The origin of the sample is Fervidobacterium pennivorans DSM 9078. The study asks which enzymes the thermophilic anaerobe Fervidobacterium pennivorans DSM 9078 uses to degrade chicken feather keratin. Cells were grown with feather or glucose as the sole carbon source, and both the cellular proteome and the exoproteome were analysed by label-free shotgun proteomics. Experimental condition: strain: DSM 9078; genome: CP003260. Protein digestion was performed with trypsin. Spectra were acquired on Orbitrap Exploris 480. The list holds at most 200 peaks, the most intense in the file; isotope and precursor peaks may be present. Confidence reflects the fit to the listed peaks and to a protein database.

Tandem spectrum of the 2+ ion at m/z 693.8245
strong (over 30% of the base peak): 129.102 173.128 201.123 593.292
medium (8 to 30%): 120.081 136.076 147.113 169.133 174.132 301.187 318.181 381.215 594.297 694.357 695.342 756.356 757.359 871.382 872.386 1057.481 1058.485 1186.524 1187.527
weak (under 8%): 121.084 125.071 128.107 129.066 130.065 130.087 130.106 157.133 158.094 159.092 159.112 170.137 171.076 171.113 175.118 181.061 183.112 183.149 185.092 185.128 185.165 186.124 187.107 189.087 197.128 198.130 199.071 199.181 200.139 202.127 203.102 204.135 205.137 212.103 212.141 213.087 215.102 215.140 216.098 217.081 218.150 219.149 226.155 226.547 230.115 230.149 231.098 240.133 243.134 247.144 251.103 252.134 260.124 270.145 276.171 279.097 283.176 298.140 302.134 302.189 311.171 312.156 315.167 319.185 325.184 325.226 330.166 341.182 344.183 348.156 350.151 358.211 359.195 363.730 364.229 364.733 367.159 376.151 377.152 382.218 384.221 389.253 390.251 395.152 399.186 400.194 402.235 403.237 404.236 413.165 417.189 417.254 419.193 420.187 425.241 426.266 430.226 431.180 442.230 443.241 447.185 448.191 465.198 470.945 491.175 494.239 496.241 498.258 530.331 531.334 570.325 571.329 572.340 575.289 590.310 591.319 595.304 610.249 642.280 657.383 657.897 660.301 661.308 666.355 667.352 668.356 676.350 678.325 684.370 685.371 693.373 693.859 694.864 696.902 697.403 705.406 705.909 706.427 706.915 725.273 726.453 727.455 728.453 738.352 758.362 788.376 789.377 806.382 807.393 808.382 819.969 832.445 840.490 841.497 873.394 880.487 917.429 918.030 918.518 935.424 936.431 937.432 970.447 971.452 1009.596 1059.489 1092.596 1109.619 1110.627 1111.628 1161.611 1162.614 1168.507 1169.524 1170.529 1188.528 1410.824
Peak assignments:
y1 147.113
y2 218.150
y3 381.215
y4 496.241
y5 593.292
y6 756.356
y7 871.382
y8 970.447
y9 1057.481
y10 1186.524
b2 201.123
b3 330.166
y1-H2O 129.102
y1-NH3 130.087
y2-H2O 200.139
y6-H2O 738.352
y10-H2O 1168.507
b2-H2O 183.112
b3-H2O 312.156
b4-H2O 399.186
b5-H2O 498.258
a2 173.128
int(SV-CO) 159.112
int(PD-CO) 185.092
int(SV) 187.107
int(ES-CO) 189.087
int(ES-H2O) 199.071
int(PD) 213.087
int(VD) 215.102
int(IE-CO) 215.140
int(ES) 217.081
int(IE) 243.134
int(DY-CO) 251.103
int(DY) 279.097
int(SVD) 302.134
int(DYP) 376.151
int(ESVD) 431.180
int(PDYA) 447.185
int(SVDY) 465.198
int(DYPD) 491.175
imm. Y 136.076
y1-H2O 13C 130.106
a2 13C 174.132
b2 13C 202.127
int(DYP) 13C 377.152
y3 13C 382.218
int(PDYA) 13C 448.191
y5 13C 594.297
y5 13C2 595.304
y6 13C 757.359
y6 13C2 758.362
y7 13C 872.386
y7 13C2 873.394
y8 13C 971.452
y9 13C 1058.485
y9 13C2 1059.489
y10 13C 1187.527
y10 13C2 1188.528
Call: SIESVDYPDYAK, probability 0.99
Modifications: none | Elemental formula: C62H91N13O23 | Calculated mass: 1385.6351 Da | Intensity explained: 58% | Bond coverage: 10 of 11 | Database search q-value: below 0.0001 | Neutral mass: 1385.634 Da | Specificity: one end was not made by the enzyme